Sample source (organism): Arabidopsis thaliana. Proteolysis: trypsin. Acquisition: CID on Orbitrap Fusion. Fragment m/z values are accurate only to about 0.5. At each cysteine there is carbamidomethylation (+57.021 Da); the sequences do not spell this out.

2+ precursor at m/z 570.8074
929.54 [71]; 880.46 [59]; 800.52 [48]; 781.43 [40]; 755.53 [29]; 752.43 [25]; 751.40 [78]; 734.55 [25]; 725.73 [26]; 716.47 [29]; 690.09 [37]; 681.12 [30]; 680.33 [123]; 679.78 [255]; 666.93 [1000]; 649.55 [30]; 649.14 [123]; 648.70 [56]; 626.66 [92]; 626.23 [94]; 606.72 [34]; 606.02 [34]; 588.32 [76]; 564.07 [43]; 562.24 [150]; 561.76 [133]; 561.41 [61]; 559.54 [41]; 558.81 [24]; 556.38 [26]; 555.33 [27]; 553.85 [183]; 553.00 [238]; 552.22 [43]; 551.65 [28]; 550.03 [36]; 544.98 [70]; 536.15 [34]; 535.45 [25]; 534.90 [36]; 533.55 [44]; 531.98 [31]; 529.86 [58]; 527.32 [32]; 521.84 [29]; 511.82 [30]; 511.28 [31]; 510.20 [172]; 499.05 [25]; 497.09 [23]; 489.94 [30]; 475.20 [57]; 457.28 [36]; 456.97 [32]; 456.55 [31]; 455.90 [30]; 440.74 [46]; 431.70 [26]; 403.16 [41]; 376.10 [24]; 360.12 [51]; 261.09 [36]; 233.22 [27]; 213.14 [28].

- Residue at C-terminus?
  Arginine, written R.

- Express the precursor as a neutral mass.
  1139.600 Da, obtained as 2 × (m/z − 1.00728).

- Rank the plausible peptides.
  FLEYLDKGR
Estimated confidence: 99%

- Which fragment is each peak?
  233.22 a(2)+ | 261.09 b(2)+ | 360.12 y(3)+ | 457.28 y(4)-H2O+ | 475.20 y(4)+ | 561.76 precursor-H2O++ | 588.32 y(5)+ | 751.40 y(6)+ | 752.43 y(6)+ 13C | 781.43 b(6)+ | 880.46 y(7)+

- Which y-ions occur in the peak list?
  y3, y4, y5, y6 and y7.